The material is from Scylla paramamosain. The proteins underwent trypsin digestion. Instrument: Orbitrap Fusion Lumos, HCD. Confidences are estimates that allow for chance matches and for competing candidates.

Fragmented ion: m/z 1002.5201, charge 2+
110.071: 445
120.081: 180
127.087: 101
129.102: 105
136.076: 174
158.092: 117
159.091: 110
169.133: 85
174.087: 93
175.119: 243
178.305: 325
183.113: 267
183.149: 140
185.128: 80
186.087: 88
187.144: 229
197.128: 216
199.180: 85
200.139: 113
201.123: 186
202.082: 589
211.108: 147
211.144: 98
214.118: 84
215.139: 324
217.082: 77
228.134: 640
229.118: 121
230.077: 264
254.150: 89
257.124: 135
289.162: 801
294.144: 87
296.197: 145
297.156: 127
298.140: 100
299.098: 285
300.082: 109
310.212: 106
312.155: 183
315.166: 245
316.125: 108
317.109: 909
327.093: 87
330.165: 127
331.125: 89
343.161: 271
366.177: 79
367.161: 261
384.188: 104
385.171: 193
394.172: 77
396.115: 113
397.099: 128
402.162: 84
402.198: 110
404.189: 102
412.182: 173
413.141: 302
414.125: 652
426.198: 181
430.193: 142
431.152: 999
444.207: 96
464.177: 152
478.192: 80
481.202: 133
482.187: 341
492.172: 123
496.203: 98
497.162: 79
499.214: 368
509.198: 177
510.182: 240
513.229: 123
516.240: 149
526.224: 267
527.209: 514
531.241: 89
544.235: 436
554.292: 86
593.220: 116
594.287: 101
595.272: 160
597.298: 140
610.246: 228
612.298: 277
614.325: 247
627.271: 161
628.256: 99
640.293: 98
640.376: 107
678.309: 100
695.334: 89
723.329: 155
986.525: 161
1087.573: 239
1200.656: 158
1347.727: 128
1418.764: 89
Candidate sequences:
- LASENAAFITGTTLPIDGGR - 0.90
PTMs: none; Chemical formula: C87H142N24O30; Mass error: -3.4 ppm; Share of listed intensity explained: 14%; Bond coverage: 10 of 19; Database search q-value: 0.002; Source protein: Ketoreductase domain-containing protein (O3P69_001147, A0AAW0UNY0); Termini: one end was not made by the enzyme; Order taken from the database: L1-A2, S3-A6, G11-L14, P15-I16
Ion assignments:
120.081,imm. F
158.092,y1-NH3
175.119,y1
185.128,b2
254.150,b3-H2O
289.162,y3
404.189,y4
597.298,y6-NH3
614.325,y6
640.293,b7-NH3
986.525,y10
1087.573,y11
1200.656,y12
1347.727,y13
1418.764,y14